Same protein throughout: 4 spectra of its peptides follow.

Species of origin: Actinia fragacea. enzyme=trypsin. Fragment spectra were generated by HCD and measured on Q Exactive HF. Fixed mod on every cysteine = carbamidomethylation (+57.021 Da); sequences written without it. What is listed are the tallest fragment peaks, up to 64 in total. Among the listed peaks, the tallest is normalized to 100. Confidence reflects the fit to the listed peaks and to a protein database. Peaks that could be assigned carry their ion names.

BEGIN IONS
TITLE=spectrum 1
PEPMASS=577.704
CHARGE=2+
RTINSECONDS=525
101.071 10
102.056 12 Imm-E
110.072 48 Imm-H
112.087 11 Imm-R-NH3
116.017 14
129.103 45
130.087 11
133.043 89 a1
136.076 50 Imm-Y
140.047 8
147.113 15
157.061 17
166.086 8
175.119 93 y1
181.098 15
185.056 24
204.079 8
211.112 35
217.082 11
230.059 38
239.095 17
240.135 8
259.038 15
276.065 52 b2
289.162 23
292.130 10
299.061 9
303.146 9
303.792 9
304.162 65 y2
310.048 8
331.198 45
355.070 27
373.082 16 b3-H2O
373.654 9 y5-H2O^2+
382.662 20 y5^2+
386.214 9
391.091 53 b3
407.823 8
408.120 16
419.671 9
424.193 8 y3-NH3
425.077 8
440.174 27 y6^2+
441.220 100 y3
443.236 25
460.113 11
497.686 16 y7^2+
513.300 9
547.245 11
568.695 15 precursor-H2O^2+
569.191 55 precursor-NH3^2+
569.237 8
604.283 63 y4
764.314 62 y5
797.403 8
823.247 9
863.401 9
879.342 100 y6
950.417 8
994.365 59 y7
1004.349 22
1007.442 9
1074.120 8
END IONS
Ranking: {"CDDCYHER": 0.99}

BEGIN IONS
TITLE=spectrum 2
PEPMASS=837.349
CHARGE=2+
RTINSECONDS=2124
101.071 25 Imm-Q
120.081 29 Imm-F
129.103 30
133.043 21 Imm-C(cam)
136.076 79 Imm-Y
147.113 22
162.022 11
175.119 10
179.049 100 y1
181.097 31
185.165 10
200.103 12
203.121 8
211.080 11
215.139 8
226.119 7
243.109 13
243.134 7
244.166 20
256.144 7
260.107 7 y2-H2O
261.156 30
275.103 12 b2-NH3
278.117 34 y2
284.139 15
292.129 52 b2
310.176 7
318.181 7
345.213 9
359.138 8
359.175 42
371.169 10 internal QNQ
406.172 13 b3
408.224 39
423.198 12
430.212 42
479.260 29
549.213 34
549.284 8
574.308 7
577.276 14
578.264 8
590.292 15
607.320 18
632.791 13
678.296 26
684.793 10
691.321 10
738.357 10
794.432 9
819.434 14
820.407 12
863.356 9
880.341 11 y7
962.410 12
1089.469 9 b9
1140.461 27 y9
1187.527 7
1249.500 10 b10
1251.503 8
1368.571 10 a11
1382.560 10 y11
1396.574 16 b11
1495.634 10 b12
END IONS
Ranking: {"YQNQPYHGTCFVC": 0.99}

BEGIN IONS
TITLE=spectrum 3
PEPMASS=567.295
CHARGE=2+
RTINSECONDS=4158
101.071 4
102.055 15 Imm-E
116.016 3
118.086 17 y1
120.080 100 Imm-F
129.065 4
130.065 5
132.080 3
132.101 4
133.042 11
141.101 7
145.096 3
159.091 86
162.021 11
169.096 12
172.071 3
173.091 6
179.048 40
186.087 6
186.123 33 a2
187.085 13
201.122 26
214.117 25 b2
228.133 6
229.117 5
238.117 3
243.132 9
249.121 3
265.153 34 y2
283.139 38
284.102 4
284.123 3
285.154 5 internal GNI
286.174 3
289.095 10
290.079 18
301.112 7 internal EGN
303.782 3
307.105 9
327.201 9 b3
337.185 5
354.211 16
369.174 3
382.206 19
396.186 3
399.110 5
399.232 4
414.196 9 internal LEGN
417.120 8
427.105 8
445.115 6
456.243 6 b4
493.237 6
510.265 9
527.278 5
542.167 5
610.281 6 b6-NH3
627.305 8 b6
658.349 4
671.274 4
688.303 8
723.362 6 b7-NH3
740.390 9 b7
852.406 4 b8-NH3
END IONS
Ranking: {"NVLEGNIEFV": 0.99}

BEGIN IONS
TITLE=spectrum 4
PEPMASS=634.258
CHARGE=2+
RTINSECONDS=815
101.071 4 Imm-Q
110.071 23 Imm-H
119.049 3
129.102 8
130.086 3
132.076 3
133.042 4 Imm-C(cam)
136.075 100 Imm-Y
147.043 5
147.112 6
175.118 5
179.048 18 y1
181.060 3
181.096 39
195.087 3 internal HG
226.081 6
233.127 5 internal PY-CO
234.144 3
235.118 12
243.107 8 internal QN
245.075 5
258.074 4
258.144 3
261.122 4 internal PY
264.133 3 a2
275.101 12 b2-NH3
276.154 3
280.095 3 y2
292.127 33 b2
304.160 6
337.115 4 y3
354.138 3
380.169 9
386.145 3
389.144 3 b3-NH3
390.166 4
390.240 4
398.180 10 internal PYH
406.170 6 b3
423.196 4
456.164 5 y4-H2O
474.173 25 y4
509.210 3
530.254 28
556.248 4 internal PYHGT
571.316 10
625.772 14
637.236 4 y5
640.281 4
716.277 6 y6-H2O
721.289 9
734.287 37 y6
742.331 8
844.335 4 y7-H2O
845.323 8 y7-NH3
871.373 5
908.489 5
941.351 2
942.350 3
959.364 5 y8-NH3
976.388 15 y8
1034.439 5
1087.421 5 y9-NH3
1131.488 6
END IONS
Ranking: {"YQNQPYHGTC": 0.99}

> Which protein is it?
Four and a half LIM domains protein 2-like (LOC116299766, A0A6P8IAU5, Actinia tenebrosa).

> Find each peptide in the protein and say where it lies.
YQNQPYHGTC (19-28), YQNQPYHGTCFVC (19-31), CDDCYHER (113-120), NVLEGNIEFV (130-139).

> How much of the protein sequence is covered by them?
A total of 31 of 180 residues (17%).